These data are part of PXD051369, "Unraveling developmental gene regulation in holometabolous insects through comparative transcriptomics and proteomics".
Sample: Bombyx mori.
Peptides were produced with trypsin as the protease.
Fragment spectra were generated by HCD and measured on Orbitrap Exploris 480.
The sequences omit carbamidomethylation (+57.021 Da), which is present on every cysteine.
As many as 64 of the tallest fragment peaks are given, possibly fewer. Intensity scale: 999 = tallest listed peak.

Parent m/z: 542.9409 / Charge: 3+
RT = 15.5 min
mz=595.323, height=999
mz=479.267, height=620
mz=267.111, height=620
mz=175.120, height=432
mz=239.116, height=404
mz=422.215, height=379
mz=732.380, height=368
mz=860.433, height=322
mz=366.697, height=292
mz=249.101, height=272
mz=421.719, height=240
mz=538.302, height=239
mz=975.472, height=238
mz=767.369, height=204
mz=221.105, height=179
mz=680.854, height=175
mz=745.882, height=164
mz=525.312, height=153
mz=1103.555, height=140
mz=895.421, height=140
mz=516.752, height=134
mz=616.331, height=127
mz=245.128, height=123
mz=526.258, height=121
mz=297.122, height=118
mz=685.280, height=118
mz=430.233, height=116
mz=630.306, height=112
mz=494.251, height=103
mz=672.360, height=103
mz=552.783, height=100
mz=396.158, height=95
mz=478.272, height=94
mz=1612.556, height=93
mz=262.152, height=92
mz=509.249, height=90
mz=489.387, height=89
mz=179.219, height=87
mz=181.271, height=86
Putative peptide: HEEKKDQHGYISR, probability 0.99
Mods: none | Molecular formula: C69H107N23O23 | Calculated monoisotopic mass: 1625.7910 Da | Matched intensity: 71% | Bond coverage: 10 of 12 | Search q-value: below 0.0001 | Protein's organism: Bombyx mori
Marked peaks:
175.120: y1
239.116: a2
245.128: y2-NH3
249.101: b2-H2O
262.152: y2
267.111: b2
366.697: y6^2
396.158: b3
421.719: y7-H2O^2
422.215: y7-NH3^2
509.249: internal-KDQH
516.752: b8^2
538.302: y4
595.323: y5
616.331: y10^2
680.854: y11^2
732.380: y6
767.369: b6
860.433: y7
895.421: b7
975.472: y8
1103.555: y9